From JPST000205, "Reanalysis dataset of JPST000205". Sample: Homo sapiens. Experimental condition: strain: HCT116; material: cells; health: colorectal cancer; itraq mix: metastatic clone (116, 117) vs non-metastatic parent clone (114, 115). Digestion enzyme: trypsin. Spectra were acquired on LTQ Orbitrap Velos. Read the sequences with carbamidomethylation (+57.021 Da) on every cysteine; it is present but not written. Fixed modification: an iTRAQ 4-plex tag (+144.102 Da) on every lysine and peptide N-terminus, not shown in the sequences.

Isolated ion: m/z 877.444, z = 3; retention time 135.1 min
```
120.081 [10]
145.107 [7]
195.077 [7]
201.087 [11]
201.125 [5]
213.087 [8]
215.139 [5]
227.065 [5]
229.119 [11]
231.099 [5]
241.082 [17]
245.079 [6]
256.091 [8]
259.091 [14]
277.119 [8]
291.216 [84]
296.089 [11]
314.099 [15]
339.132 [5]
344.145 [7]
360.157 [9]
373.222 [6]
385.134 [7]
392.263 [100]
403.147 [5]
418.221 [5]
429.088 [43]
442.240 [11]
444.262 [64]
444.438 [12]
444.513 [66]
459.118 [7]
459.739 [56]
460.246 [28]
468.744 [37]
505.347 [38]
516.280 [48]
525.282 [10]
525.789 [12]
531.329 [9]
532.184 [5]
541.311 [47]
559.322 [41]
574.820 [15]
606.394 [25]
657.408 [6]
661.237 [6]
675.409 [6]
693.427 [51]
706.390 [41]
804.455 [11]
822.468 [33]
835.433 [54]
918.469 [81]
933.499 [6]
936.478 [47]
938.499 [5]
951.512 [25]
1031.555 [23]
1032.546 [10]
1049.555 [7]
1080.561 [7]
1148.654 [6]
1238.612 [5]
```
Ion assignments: 120.081: imm(F); 201.087: int AE; 201.125: int VE-CO; 213.087: int ET-H2O; 215.139: int TL; 227.065: int ED-H2O; 229.119: int VE; 231.099: int ET; 241.082: int EE-H2O; 245.079: int ED; 259.091: int EE; 277.119: int FE; 291.216: y1; 344.145: int VED; 373.222: b2; 392.263: y2; 403.147: int EDSA; 442.240: b3-H2O; 505.347: y3; 531.329: a4; 541.311: b4-H2O; 559.322: b4; 606.394: y4; 675.409: y5-H2O; 693.427: y5; 706.390: b5; 804.455: y6-H2O; 822.468: y6; 835.433: b6; 918.469: b7-H2O; 933.499: y7-H2O; 936.478: b7; 951.512: y7; 1031.555: b8-H2O; 1049.555: b8; 1080.561: y8; 1238.612: y10
Sequences that fit:
  VESVFETLVEDSAEEESTLTK, almost certain, 99%
Modified residues: only the fixed ones
Bond coverage: 15 of 20
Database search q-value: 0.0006
Organism: Homo sapiens
Observed mass: 2629.310 Da